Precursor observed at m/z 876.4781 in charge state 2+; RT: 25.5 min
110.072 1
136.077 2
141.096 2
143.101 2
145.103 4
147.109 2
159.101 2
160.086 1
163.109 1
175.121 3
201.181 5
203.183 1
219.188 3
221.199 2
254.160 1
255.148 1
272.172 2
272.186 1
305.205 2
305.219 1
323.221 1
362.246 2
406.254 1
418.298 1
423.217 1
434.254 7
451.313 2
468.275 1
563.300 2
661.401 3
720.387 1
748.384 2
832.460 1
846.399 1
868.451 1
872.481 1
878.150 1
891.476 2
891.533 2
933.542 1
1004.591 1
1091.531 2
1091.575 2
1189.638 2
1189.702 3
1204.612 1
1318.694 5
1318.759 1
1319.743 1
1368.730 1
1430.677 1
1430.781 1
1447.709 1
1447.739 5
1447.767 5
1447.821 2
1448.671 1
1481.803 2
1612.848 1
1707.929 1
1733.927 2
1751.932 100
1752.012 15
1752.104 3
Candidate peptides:
#1 [+304.2054]-EEGQITELYIPR 0.80
Marked peaks:
mz,ion
434.254,b(1)
1318.694,y(11)
661.401,y(5)
175.121,y(1)
272.172,y(2)
748.384,b(4)
563.300,b(2)
891.476,y(7)
1189.638,y(10)
1091.531,b(7)
136.077,imm Y
1004.591,y(8)
255.148,y(2)-NH3
254.160,y(2)-H2O
406.254,a(1)

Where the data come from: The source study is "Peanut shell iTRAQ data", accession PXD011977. The sample under study is from Arachis hypogaea. Protease: trypsin. Acquisition was done on TripleTOF 5600.